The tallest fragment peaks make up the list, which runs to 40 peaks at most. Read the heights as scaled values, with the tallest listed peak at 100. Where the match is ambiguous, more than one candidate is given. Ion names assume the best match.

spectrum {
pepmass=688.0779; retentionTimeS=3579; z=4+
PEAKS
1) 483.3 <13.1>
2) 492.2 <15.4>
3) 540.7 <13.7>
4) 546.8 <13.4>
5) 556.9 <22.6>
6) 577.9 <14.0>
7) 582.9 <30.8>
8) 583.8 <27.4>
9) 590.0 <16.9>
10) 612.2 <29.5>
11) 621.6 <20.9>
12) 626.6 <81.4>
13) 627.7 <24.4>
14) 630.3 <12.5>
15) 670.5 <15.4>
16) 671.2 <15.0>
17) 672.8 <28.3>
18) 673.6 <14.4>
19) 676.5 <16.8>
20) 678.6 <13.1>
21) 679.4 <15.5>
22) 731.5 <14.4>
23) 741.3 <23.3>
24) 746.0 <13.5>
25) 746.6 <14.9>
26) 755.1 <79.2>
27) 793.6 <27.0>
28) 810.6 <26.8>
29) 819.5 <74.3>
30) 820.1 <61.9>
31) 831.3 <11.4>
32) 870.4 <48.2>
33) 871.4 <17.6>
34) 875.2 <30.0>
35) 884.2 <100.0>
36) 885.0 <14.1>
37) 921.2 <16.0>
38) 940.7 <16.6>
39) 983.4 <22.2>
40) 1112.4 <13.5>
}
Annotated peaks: y10²⁺ 582.9; y11²⁺ 626.6; y13²⁺ 755.1; y14²⁺ 819.5; y14³⁺ 546.8; y15²⁺ 884.2; y17³⁺ 670.5; b5 612.2; b6 741.3; b7 870.4; b8 983.4; b9 1112.4; b7 M+1 871.4
Ranked matches: {"IQQLEEELEEEQSNSEMLTDKAR": "99%"}
Mods: none
Molecular formula: C112H185N31O47S
Theoretical neutral mass: 2748.2760 Da
Precursor error: +2.4 ppm
Bonds covered: 8 of 22
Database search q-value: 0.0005
Order not shown by the fragments: I1-E5, E11-Q12, N14-R23

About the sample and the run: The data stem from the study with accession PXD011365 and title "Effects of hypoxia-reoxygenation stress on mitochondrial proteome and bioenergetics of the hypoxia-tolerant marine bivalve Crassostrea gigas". Origin (species): Magallana gigas. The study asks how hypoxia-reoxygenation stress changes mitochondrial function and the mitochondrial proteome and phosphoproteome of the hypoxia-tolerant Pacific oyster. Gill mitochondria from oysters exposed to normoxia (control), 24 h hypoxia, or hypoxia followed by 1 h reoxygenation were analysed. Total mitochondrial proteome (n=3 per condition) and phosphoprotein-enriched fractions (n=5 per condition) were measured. Experimental condition: material: gill mitochondria. Enzymatic digestion was performed using trypsin. Fragmentation = CID. Fragment tolerance: 0.5 m/z.